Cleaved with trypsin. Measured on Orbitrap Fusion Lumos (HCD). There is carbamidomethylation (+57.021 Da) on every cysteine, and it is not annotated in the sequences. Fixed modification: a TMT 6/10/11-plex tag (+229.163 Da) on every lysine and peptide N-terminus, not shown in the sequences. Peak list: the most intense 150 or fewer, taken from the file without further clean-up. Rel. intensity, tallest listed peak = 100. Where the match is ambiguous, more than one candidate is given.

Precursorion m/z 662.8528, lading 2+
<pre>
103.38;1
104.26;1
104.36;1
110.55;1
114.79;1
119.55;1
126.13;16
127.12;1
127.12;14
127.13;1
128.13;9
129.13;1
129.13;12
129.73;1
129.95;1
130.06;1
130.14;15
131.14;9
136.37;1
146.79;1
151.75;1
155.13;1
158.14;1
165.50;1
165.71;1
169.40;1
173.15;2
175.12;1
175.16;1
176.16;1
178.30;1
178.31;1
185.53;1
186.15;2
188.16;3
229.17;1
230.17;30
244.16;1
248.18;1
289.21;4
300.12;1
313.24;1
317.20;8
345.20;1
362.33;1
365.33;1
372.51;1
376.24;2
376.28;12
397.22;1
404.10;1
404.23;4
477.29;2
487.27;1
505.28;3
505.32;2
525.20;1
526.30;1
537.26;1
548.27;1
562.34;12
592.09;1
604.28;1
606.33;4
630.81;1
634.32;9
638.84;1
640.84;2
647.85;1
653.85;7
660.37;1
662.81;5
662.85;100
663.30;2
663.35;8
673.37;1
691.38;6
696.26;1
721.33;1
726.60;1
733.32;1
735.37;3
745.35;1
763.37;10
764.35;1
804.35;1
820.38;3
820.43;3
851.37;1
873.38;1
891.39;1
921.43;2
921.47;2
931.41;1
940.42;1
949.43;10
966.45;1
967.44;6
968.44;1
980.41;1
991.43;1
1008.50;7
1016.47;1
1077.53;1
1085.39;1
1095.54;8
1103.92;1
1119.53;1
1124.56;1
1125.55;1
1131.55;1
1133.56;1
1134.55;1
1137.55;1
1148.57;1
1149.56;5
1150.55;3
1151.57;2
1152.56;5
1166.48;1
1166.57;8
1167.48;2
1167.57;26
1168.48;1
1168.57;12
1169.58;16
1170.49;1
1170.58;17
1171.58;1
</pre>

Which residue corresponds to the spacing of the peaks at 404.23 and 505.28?
The two peaks differ by 101.05; this matches threonine (T), residue mass 101.05.

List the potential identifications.
#1 SSTEEGEK, high, 99%

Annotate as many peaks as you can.
* 126.13 = reporter
* 127.12 = reporter
* 127.12 = reporter
* 127.13 = reporter
* 128.13 = reporter
* 129.13 = reporter
* 129.13 = reporter
* 130.14 = reporter
* 131.14 = reporter
* 230.17 = cleaved tag
* 289.21 = a1
* 317.20 = b1
* 376.24 = a2
* 376.28 = y1
* 404.23 = b2
* 477.29 = a3
* 487.27 = b3-H2O
* 505.28 = b3
* 505.32 = y2
* 562.34 = y3
* 606.33 = a4
* 634.32 = b4
* 653.85 = prec-H2O^2+
* 662.85 = prec^2+
* 663.35 = prec^2+ isotope
* 673.37 = y4-H2O
* 691.38 = y4
* 735.37 = a5
* 745.35 = b5-H2O
* 763.37 = b5
* 820.38 = b6
* 820.43 = y5
* 921.43 = a7
* 921.47 = y6
* 931.41 = b7-H2O
* 949.43 = b7
* 1008.50 = y7

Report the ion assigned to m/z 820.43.
The peak at m/z 820.43 is y5: the last 5 residues (EEGEK), charge 1+.